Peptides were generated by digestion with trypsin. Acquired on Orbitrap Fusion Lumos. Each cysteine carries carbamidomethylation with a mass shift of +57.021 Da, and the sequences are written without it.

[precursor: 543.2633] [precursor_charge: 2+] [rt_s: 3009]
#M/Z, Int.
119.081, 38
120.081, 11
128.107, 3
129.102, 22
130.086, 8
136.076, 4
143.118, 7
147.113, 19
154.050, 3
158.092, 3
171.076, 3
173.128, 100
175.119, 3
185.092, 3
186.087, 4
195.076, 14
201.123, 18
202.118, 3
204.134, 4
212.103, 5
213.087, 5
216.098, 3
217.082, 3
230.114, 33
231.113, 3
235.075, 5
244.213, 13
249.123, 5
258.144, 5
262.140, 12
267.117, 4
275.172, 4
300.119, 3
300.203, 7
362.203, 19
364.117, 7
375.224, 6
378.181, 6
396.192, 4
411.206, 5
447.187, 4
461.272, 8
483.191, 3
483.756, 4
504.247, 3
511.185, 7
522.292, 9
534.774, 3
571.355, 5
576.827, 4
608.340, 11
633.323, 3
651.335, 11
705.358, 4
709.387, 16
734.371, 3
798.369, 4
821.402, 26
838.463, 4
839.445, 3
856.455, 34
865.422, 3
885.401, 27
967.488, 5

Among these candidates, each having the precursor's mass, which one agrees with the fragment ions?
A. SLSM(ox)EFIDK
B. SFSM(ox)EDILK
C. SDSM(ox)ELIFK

A = SLSM(ox)EFIDK. b and y ions with a match: 8 for A, 1 for B and 1 for C.

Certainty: high, 99%
Peak annotations:
| m/z | ion |
|---|---|
| 120.081 | imm. F |
| 129.102 | y1-H2O |
| 130.086 | y1-NH3 |
| 147.113 | y1 |
| 173.128 | a2 |
| 201.123 | b2 |
| 262.140 | y2 |
| 364.117 | int SM(ox)E |
| 375.224 | y3 |
| 511.185 | int SM(ox)EF |
| 522.292 | y4 |
| 633.323 | y5-H2O |
| 651.335 | y5 |
| 734.371 | y6-CH4SO |
| 798.369 | y6 |
| 821.402 | y7-CH4SO |
| 885.401 | y7 |